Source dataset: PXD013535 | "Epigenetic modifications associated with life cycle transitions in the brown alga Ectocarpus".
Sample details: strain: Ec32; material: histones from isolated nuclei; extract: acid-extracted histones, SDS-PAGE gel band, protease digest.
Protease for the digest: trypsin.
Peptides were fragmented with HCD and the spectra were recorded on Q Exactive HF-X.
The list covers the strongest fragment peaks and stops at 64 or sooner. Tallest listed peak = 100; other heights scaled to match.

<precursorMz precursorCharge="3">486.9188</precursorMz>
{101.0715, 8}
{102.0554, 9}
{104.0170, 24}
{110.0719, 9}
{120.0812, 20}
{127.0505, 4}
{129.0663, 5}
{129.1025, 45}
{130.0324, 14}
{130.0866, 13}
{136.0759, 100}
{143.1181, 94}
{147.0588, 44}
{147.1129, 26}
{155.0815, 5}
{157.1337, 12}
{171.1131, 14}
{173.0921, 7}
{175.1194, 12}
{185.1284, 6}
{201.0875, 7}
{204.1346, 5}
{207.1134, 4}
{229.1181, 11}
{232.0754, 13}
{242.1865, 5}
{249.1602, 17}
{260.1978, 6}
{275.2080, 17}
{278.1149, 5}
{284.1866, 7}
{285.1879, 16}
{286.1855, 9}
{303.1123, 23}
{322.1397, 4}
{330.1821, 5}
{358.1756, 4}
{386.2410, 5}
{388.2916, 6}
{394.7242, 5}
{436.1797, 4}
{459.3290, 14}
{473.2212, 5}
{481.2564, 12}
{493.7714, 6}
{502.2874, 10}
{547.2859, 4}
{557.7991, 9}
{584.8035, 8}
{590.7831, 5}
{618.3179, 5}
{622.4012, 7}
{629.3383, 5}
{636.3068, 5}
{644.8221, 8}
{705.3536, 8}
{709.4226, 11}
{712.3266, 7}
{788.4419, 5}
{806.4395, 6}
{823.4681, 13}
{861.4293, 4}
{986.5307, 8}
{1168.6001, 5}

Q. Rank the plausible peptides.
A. GLC[Propionamide]GAYNSYAIKK
How sure: 0.90

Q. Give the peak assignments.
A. 101.0715 internal GA-CO | 129.0663 internal GA | 129.1025 y(1)-H2O | 130.0866 y(1)-NH3 | 136.0759 imm. Y | 143.1181 a(2) | 147.1129 y(1) | 157.1337 internal AI-CO | 171.1131 b(2) | 185.1284 internal AI | 232.0754 internal C[Propionamide]G | 242.1865 internal IK | 275.2080 y(2) | 278.1149 internal YN | 303.1123 internal C[Propionamide]GA | 322.1397 internal SYA | 388.2916 y(3) | 436.1797 internal AYNS | 459.3290 y(4) | 473.2212 b(5) | 493.7714 y(8)++ | 557.7991 y(10)++ | 636.3068 y(11)-NH3++ | 644.8221 y(11)++ | 709.4226 y(6) | 806.4395 y(7)-NH3 | 823.4681 y(7) | 986.5307 y(8)

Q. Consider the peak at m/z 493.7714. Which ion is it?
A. m/z 493.7714 represents y(8)++, namely the last 8 residues (YNSYAIKK), charge 2+.

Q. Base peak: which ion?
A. m/z 136.0759 is due to imm. Y, that is, the immonium ion of tyrosine.